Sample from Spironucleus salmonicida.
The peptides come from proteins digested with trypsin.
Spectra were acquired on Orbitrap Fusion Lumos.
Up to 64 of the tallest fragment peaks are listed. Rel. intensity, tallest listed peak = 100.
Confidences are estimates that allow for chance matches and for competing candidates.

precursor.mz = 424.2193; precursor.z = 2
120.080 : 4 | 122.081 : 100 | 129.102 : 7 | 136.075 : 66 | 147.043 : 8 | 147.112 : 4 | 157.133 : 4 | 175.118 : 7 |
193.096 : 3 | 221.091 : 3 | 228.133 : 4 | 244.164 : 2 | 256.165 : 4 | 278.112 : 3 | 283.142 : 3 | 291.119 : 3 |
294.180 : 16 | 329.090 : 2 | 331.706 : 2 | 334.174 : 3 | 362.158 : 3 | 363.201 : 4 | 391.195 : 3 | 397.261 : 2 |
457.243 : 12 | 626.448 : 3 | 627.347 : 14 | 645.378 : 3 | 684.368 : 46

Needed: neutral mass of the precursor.
Neutral mass = 2 × (m/z − 1.00728) = 846.424 Da.

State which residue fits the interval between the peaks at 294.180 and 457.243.
Peak-to-peak difference 163.063; matches tyrosine (Y), residue mass 163.063.

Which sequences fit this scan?
- YGGIYFK (prob. 0.99)

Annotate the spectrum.
120.08 -> imm(F), 129.10 -> y1-H2O, 136.08 -> imm(Y), 147.11 -> y1, 193.10 -> a2, 221.09 -> b2, 228.13 -> internal GGI, 278.11 -> b3, 294.18 -> y2, 334.17 -> y6-NH3++, 363.20 -> a4, 391.20 -> b4, 457.24 -> y3, 627.35 -> y5, 684.37 -> y6

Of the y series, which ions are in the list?
y1, y2, y3, y5 and y6.

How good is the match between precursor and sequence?
Taking 424.2211 as the calculated m/z, the error equals -4.2 ppm.

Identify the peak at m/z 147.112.
Ion: y1. m/z: 147.112. Corresponds to the last residue (K), charge 1+.

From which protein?
DNA-directed RNA polymerase subunit (SS50377_11244, V6LVF5), residues 1443 to 1449.